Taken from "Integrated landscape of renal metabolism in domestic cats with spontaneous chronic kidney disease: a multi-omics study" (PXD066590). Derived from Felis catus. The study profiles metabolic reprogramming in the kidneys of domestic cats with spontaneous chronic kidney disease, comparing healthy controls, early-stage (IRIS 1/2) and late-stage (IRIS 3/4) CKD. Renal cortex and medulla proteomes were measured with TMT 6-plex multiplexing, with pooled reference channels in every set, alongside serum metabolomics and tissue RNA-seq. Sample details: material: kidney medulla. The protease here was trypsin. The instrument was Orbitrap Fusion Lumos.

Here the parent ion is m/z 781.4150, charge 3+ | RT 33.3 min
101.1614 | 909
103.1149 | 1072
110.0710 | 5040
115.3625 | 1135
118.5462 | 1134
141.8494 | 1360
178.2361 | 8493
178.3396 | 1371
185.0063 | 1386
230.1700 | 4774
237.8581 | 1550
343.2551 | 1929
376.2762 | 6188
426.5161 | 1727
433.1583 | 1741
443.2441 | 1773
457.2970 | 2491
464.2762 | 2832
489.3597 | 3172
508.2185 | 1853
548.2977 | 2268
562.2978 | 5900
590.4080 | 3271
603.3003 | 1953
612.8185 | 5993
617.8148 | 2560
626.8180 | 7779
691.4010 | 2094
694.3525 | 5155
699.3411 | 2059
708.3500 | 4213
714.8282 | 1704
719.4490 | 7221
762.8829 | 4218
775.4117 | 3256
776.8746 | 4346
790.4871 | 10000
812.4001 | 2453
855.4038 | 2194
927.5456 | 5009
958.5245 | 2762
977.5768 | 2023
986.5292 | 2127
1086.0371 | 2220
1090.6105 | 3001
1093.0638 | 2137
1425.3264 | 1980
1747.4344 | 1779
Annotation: 376.28 (y1+ +K(tmt)) | 489.36 (y2+ +I) | 590.41 (y3+ +T) | 719.45 (y4+ +E) | 790.49 (y5+ +A) | 927.55 (y6+ +H) | 464.28 (y6++) | 1090.61 (y7+ +Y) | 343.26 (b1+ +(tmt)-L) | 457.30 (b2+ +N) | 691.40 (b4+ +FS) | 443.24 (b6++ +HG) | 986.53 (b7+ +T) | 562.30 (b8++ +H) | 626.82 (b9++ +E) | 708.35 (b10++ +Y) | 776.87 (b11++ +H) | 812.40 (b12++ +A) | 617.81 (b9-H2O++) | 699.34 (b10-H2O++) | 775.41 (precursor-H2O+++) | 110.07 (Imm-H) | 230.17 (intact tag)
What it could be:
  (tmt)-LNFSHGTHEYHAETIK(tmt), firm
Modified residues: a TMT 6/10/11-plex tag on the N-terminus and a TMT 6/10/11-plex tag on K16; Chemical formula: C100[13C]8H162N26[15N]2O30; Calculated mass: 2341.2221 Da; Precursor error: +0.5 ppm; Bonds covered: 13 of 15; From protein: Pyruvate kinase PKM (PKM, P11979); Protein's organism: Felis catus; Residues the ladder does not order: F3-S4, H5-G6